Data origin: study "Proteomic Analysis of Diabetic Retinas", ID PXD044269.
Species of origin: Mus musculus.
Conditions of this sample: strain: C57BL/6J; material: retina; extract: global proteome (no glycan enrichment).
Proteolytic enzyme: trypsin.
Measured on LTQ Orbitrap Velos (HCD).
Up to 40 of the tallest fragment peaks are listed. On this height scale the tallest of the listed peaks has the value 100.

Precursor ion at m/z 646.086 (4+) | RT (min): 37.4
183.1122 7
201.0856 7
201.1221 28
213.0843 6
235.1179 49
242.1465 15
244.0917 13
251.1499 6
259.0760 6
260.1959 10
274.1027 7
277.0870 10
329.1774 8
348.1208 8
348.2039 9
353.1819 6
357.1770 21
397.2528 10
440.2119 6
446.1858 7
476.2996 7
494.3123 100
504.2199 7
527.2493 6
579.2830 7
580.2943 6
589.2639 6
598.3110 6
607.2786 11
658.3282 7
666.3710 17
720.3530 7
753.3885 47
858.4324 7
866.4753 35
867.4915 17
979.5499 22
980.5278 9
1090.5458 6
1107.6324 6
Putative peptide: VTSEGALAEM(+15.99)LGADLQILSGDPHLK, probable
Modified residues: oxidation on M10
Molecular formula: C111H185N29O39S
Theoretical neutral mass: 2580.3105 Da
Cleavages seen: 10 of 24
Protein match: Retinol-binding protein 3 (Rbp3, P49194)
Neutral mass: 2580.315 Da
Order taken from the database: V1-T2, S3-L7, A8-E9, M10-L15, S19-D21, L24-K25
Assigned peaks:
mz,ion
260.1959,y2
397.2528,y3
494.3123,y4
753.3885,y7
866.4753,y8
979.5499,y9
1107.6324,y10
201.1221,b2
658.3282,b7
858.4324,b9
476.2996,y4-H2O
183.1122,b2-H2O
527.2493,b6-H2O
201.0856,internal AE
213.0843,internal DP
235.1179,internal PH
244.0917,internal GAD
251.1499,internal HL
259.0760,internal EM(+15.99)-H2O
274.1027,internal SEG
277.0870,internal EM(+15.99)
348.1208,internal AEM(+15.99)
348.2039,internal PHL
357.1770,internal DLQ